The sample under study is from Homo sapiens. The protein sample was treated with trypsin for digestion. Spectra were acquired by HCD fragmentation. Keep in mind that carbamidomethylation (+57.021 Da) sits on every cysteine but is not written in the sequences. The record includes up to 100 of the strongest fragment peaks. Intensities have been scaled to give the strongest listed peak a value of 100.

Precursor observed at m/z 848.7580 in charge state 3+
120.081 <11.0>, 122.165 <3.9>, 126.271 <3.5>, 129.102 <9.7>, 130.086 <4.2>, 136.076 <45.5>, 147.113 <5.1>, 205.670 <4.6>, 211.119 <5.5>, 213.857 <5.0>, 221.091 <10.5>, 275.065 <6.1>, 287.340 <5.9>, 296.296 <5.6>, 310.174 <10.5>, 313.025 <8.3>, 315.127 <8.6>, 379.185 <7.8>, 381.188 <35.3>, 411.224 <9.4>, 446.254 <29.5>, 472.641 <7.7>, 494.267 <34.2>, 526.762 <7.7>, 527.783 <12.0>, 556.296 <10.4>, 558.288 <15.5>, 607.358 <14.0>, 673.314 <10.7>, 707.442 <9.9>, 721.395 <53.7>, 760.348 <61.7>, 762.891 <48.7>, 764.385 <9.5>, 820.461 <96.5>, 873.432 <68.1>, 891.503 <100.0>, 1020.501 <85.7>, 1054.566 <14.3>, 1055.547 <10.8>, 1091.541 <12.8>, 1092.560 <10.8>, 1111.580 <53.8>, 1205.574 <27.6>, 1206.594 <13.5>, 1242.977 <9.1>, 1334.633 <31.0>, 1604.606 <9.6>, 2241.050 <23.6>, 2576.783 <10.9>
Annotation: 120.08 -> Imm-F, 129.10 -> y1-H2O, 130.09 -> y1-NH3, 136.08 -> Imm-Y, 147.11 -> y1, 221.09 -> internal-YG, 310.17 -> y2, 315.13 -> internal-ENA, 381.19 -> b3, 411.22 -> y3, 446.25 -> b8^2+, 494.27 -> b4, 527.78 -> b9^2+, 556.30 -> b10^2+, 558.29 -> y4, 607.36 -> b5, 673.31 -> y5, 721.40 -> b6, 760.35 -> y6, 762.89 -> b14^2+, 820.46 -> b7, 873.43 -> y7, 891.50 -> b8, 1020.50 -> y8, 1054.57 -> b9, 1091.54 -> y9, 1111.58 -> b10, 1205.57 -> y10, 1334.63 -> y11
Top candidate: [Carbamyl]-VTHILNVAYGVENAFLSDFTYK
Estimated confidence: firm
Runners-up: none
Modified residues: carbamylation on the N-terminus
Precursor mass error: -6.9 ppm
Intensity explained: 84%
Bond coverage: 19 of 21
Organism: Homo sapiens
Order not shown by the fragments: V1-H3